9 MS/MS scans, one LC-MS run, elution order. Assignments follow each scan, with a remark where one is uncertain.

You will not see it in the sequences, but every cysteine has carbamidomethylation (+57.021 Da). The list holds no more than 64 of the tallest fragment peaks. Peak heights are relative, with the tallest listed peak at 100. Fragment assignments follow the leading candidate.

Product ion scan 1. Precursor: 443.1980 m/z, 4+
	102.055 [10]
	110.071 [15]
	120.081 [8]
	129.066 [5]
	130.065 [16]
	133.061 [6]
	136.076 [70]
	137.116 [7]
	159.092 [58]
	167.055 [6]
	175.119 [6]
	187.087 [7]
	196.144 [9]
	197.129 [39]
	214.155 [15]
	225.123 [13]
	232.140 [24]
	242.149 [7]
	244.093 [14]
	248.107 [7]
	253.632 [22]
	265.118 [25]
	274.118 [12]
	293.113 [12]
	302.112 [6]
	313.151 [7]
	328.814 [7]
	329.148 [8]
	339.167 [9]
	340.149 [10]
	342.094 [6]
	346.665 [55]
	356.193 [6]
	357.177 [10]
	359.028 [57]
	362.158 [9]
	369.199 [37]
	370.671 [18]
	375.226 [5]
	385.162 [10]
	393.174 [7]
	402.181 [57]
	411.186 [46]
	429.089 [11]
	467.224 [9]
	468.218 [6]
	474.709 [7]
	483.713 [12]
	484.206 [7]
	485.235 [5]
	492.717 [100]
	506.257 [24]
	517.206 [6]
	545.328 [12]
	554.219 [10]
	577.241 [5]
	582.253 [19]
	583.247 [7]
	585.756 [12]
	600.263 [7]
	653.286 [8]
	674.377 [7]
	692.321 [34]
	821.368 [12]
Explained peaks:
mz,ion
175.119,y(1) +R
232.140,y(2) +G
369.199,y(3) +H
506.257,y(4) +H
253.632,y(4)^2
692.321,y(6) +GE
346.665,y(6)^2
821.368,y(7) +E
411.186,y(7)^2
492.717,y(8)^2 +Y
328.814,y(8)^3
585.756,y(9)^2 +W
242.149,b(2) +QI
357.177,b(3) +D
485.235,b(4) +Q
600.263,b(5) +N(deam)
402.181,y(7)-H2O^2
483.713,y(8)-H2O^2
484.206,y(8)-NH3^2
577.241,y(9)-NH3^2
225.123,b(2)-NH3
339.167,b(3)-H2O
340.149,b(3)-NH3
467.224,b(4)-H2O
582.253,b(5)-H2O
214.155,a(2)
244.093,internal DQ
265.118,internal YE-CO
274.118,internal N(deam)W-CO
293.113,internal YE
302.112,internal N(deam)W
102.055,imm(E)
110.071,imm(H)
136.076,imm(Y)
159.092,imm(W)
329.148,y(8)^3 iso1
Candidates: {"QIDQN(deam)WYEGEHHGR": "probable"}
Modified residues: deamidation on N5
Calculated monoisotopic mass: 1768.7554 Da
Species: Homo sapiens
Precursor neutral mass: 1768.763 Da

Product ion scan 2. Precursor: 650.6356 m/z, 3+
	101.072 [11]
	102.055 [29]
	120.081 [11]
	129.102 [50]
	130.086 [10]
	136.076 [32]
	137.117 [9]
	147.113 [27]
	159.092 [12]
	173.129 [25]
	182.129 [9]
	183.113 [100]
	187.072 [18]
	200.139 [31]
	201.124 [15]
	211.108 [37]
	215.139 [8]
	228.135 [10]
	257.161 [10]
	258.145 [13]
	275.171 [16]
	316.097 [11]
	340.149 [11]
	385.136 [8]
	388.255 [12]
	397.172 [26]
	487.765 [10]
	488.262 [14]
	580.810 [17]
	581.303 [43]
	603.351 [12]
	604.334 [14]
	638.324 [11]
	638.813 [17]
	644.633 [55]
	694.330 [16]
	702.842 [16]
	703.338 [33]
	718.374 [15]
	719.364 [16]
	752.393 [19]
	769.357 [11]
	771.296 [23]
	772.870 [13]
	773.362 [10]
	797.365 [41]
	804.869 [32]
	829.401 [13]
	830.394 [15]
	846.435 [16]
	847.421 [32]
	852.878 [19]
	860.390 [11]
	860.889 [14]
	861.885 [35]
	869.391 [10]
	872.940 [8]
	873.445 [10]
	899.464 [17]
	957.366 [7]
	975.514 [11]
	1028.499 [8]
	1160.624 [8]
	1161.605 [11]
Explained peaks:
mz,ion
147.113,y(1) +K
275.171,y(2) +Q
388.255,y(3) +L
604.334,y(5) +SQ(deam)
719.364,y(6) +D
847.421,y(7) +Q
975.514,y(8) +K
488.262,y(8)^2
1161.605,y(9) +W
581.303,y(9)^2
638.813,y(10)^2 +D
703.338,y(11)^2 +E
797.365,y(13)^2 +GM
861.885,y(14)^2 +E
228.135,b(2) +QV
129.102,y(1)-H2O
130.086,y(1)-NH3
257.161,y(2)-H2O
258.145,y(2)-NH3
829.401,y(7)-H2O
830.394,y(7)-NH3
694.330,y(11)-H2O^2
852.878,y(14)-H2O^2
211.108,b(2)-NH3
340.149,b(3)-NH3
397.172,b(4)-NH3
771.296,b(7)-H2O
957.366,b(8)-H2O
101.072,a(1)
200.139,a(2)
644.633,precursor-H2O^3
187.072,internal EG
102.055,imm(E)
159.092,imm(W)
Candidates: {"QVEGMEDWKQDSQ(deam)LQK": "favoured", "QVEGMEDWKQ(deam)DSQLQK": "outside chance"}
The site of the modification is ambiguous.
Species: Homo sapiens
Precursor neutral mass: 1948.885 Da

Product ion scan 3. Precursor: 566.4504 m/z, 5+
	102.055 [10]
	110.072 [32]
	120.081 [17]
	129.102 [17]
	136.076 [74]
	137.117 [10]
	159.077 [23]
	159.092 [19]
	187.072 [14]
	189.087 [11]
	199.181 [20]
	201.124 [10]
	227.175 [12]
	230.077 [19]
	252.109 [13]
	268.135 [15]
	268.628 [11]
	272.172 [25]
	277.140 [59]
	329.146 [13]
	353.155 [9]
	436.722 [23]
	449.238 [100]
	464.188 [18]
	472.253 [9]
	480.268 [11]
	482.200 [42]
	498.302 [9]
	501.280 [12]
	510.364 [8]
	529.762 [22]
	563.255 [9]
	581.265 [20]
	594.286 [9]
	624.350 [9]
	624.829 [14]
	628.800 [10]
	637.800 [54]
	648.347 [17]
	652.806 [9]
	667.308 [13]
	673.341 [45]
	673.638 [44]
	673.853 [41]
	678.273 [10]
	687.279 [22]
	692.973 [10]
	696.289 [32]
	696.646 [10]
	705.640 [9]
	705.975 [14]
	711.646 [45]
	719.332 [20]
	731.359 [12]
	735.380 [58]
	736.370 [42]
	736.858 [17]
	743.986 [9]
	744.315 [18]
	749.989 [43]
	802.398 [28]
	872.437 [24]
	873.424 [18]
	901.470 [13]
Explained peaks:
mz,ion
272.172,y(2) +PR
501.280,y(4) +TQ
648.347,y(5) +F
735.380,y(6) +S
872.437,y(7) +H
436.722,y(7)^2
529.762,y(8)^2 +W
594.286,y(9)^2 +E
637.800,y(10)^2 +S
719.332,y(11)^2 +Y
711.646,y(16)^3
749.989,y(17)^3 +D
252.109,b(3) +GGH
353.155,b(4) +T
482.200,b(5) +E
581.265,b(6) +V
696.289,b(7) +D
628.800,y(10)-H2O^2
464.188,b(5)-H2O
563.255,b(6)-H2O
687.279,b(12)-H2O^2
102.055,imm(E)
110.072,imm(H)
120.081,imm(F)
136.076,imm(Y)
159.092,imm(W)
Candidates: {"GGHTEVDN(deam)CRYTYSEWHSFTQPR": "probable", "GGHTEVDNCRYTYSEWHSFTQPR via the M+1 peak": "outside chance"}
The 1 Da shift has two readings: isotope or deamidation.
Modified residues: deamidation on N8
Calculated monoisotopic mass: 2827.2045 Da
Precursor neutral mass: 2827.216 Da

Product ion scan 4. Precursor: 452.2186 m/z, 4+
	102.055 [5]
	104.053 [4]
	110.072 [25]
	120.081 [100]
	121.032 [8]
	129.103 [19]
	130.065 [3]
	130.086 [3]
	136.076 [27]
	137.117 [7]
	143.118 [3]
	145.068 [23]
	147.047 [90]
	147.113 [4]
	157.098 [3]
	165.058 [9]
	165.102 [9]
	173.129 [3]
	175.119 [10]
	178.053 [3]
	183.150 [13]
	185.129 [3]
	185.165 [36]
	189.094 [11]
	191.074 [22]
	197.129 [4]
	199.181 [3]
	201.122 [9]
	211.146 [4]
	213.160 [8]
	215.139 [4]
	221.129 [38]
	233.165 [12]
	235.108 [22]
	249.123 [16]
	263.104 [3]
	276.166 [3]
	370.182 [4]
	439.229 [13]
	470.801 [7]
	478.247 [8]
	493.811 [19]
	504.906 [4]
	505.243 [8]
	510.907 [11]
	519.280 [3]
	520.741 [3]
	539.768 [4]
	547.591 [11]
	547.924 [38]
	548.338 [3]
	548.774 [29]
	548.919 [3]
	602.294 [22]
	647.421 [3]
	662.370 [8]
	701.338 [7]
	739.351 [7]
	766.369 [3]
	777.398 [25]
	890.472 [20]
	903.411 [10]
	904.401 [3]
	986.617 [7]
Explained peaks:
mz,ion
175.119,y(1) +R
276.166,y(2) +T
439.229,y(3) +Y
602.294,y(4) +Y
739.351,y(5) +H
370.182,y(5)^2
701.338,y(10)^2
102.055,imm(E)
104.053,imm(M)
110.072,imm(H)
120.081,imm(F)
136.076,imm(Y)
Candidates: {"FQELDRFMHYYTR": "secure"}
Modified residues: none
Calculated monoisotopic mass: 1804.8355 Da
Species: Homo sapiens
Precursor neutral mass: 1804.845 Da

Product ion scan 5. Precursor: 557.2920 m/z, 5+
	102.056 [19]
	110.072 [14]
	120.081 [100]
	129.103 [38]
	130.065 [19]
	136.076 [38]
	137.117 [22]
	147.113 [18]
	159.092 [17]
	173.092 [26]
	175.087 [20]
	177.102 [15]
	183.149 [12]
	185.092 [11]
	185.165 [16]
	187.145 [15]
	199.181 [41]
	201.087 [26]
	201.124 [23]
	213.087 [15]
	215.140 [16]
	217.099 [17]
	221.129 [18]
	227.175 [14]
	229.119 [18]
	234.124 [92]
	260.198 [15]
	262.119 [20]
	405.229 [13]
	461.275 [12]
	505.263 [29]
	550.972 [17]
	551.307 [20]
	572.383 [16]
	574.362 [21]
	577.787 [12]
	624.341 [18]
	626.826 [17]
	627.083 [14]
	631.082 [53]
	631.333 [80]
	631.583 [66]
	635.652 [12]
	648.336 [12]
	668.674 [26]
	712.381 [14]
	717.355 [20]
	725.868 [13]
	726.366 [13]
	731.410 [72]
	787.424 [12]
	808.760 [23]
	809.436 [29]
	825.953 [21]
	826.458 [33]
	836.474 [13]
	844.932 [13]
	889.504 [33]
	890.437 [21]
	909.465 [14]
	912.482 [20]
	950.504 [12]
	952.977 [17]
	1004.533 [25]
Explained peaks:
mz,ion
147.113,y(1) +K
260.198,y(2) +L
187.145,y(3)^2 +L
836.474,y(7)
950.504,y(9) +GG
725.868,y(13)^2
808.760,y(21)^3
262.119,b(2) +NF
129.103,y(1)-H2O
717.355,y(13)-NH3^2
234.124,a(2)
102.056,imm(E)
110.072,imm(H)
120.081,imm(F)
136.076,imm(Y)
726.366,y(13)^2 iso1
Candidates: {"NFPDLDRIVYVNEKEGGPN(deam)NHLLK": "uncertain", "NFPDLDRIVYVNEKEGGPNN(deam)HLLK": "uncertain"}
The site of the modification is ambiguous.
Species: Homo sapiens
Precursor neutral mass: 2781.424 Da

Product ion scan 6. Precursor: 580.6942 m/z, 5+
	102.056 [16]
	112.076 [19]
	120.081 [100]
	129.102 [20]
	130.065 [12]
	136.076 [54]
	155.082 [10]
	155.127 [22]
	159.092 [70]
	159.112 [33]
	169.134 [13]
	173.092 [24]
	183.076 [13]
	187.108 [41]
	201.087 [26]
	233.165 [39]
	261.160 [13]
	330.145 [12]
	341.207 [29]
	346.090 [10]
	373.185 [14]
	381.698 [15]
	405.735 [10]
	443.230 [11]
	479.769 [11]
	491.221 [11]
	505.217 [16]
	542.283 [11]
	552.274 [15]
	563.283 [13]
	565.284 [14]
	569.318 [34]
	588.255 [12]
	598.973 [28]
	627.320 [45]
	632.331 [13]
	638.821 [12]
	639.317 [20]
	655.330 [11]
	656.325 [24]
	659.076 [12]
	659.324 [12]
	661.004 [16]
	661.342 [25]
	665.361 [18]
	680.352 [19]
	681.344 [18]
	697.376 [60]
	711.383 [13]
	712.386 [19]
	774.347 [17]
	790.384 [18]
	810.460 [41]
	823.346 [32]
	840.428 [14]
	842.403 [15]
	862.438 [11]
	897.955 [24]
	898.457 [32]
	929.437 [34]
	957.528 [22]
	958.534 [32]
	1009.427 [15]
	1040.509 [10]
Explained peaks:
mz,ion
711.383,y(5)
840.428,y(6) +E
1040.509,y(8) +AE
862.438,y(14)^2
897.955,y(15)^2 +A
598.973,y(15)^3
661.004,y(17)^3 +SV
627.320,b(5)
790.384,b(6) +Y
129.102,y(1)-H2O
187.108,a(2)
102.056,imm(E)
136.076,imm(Y)
159.092,imm(W)
661.342,y(17)^3 iso1
898.457,y(15)^2 iso1
Candidates: {"DVRQQYESVAAKNLQEAEEWYKSK": "probable"}
Modified residues: none
Calculated monoisotopic mass: 2898.4148 Da
Species: Homo sapiens
Precursor neutral mass: 2898.435 Da

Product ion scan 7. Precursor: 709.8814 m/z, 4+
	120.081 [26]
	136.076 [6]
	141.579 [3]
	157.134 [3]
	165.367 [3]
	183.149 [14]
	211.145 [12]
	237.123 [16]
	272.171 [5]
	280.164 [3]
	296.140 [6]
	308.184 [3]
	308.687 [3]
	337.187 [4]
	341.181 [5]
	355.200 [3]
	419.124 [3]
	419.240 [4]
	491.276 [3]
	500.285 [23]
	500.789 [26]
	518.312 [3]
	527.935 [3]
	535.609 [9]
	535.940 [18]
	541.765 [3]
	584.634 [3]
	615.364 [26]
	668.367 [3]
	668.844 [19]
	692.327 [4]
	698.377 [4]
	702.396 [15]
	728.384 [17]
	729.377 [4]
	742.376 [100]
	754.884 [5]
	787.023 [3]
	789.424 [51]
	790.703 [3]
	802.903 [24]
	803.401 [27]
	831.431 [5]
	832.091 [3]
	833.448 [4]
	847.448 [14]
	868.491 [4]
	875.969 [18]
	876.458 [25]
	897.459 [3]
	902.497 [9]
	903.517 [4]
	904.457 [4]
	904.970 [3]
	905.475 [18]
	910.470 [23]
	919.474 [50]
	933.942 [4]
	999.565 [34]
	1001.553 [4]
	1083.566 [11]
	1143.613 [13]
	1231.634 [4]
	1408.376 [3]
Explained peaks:
mz,ion
272.171,y(2) +PR
419.240,y(3) +F
518.312,y(4) +V
615.364,y(5) +P
308.184,y(5)^2
702.396,y(6) +S
789.424,y(7) +S
902.497,y(8) +L
999.565,y(9) +P
500.285,y(9)^2
1143.613,y(11) +GS
668.844,b(13)^2
742.376,b(14)^2 +F
847.448,b(16)^2 +PL
875.969,b(17)^2 +G
919.474,b(18)^2 +S
491.276,y(9)-H2O^2
668.367,y(13)-H2O^2
910.470,b(18)-H2O^2
183.149,internal PL-CO
211.145,internal PL
355.200,internal PLGS
120.081,imm(F)
136.076,imm(Y)
500.789,y(9)^2 iso1
Candidates: {"VSSYRRTFGGAPGFPLGSPLSSPVFPR": "probable"}
Modified residues: none
Calculated monoisotopic mass: 2835.4820 Da
Species: Homo sapiens
Precursor neutral mass: 2835.496 Da

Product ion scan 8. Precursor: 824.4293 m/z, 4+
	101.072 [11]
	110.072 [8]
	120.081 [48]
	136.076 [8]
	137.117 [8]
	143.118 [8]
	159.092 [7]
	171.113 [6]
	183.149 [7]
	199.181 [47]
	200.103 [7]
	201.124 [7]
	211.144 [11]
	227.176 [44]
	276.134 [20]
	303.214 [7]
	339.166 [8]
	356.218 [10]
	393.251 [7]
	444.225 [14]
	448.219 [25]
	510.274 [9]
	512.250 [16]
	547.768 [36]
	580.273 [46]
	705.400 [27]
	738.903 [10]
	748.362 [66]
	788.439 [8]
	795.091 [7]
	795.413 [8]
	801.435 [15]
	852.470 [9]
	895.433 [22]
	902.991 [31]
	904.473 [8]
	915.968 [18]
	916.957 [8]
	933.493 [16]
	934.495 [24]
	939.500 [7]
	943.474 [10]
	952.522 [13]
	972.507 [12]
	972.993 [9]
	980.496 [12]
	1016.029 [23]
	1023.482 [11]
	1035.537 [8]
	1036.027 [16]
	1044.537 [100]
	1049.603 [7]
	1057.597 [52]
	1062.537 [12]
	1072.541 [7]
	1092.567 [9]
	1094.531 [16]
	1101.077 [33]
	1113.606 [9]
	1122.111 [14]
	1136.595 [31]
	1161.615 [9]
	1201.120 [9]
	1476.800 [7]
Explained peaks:
mz,ion
303.214,y(2) +RK
801.435,y(12)^2
915.968,y(14)^2 +ND
972.507,y(15)^2 +L
1016.029,y(16)^2 +S
1044.537,y(17)^2 +G
1101.077,y(18)^2 +L
1136.595,y(19)^2 +A
580.273,b(5)
339.166,b(6)^2 +P
748.362,b(7) +A
895.433,b(8) +F
448.219,b(8)^2
1023.482,b(9) +Q
512.250,b(9)^2
1094.531,b(10) +A
547.768,b(10)^2
1035.537,y(17)-H2O^2
1036.027,y(17)-NH3^2
1092.567,y(18)-NH3^2
143.118,internal LG-CO
171.113,internal LG
200.103,internal QA
201.124,internal SL
276.134,internal FQ
444.225,internal PAFQ
101.072,imm(Q)
110.072,imm(H)
120.081,imm(F)
136.076,imm(Y)
Candidates: {"HVEDVPAFQALGSLNDLQFFRYNSKDRK": "probable"}
Modified residues: none
Calculated monoisotopic mass: 3293.6582 Da
Species: Homo sapiens
Precursor neutral mass: 3293.688 Da

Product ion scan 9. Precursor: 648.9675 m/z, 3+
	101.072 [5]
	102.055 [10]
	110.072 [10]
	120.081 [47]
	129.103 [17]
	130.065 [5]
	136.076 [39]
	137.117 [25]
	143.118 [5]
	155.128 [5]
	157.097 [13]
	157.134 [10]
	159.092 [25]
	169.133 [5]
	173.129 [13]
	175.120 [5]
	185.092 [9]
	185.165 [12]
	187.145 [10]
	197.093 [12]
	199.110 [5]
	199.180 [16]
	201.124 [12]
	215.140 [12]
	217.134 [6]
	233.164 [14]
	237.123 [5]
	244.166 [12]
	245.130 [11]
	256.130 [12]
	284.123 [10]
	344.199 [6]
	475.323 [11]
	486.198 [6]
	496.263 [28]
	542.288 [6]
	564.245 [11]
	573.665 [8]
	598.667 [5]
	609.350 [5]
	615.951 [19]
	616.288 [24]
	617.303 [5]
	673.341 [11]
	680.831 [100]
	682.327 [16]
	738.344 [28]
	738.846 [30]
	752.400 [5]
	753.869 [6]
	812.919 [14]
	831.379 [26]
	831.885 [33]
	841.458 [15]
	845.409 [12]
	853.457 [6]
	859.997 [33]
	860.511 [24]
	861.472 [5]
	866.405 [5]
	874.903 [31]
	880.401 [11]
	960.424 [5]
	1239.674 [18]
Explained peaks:
mz,ion
175.120,y(1) +R
496.263,y(4) +PHS
845.409,y(6) +WY
960.424,y(7) +D
680.831,y(10)^2 +PFR
738.344,y(11)^2 +D
831.379,y(12)^2 +W
874.903,y(13)^2 +S
615.951,y(14)^3 +P
197.093,b(2) +(ac)-GP
284.123,b(3) +S
256.130,a(3)
157.097,internal PS-CO
185.092,internal PS
217.134,internal PF-CO
245.130,internal PF
486.198,internal PSWD
110.072,imm(H)
120.081,imm(F)
136.076,imm(Y)
159.092,imm(W)
616.288,y(14)^3 iso1
738.846,y(11)^2 iso1
831.885,y(12)^2 iso1
Candidates: {"(ac)-GPSWDPFRDWYPHSR": "secure"}
Modified residues: acetylation on the N-terminus
Calculated monoisotopic mass: 1943.8703 Da
Species: Homo sapiens
Precursor neutral mass: 1943.881 Da

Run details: Sample: Homo sapiens. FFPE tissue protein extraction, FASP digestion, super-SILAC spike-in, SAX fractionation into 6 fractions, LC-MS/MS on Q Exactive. The digest was prepared with trypsin. Fragmentation: HCD.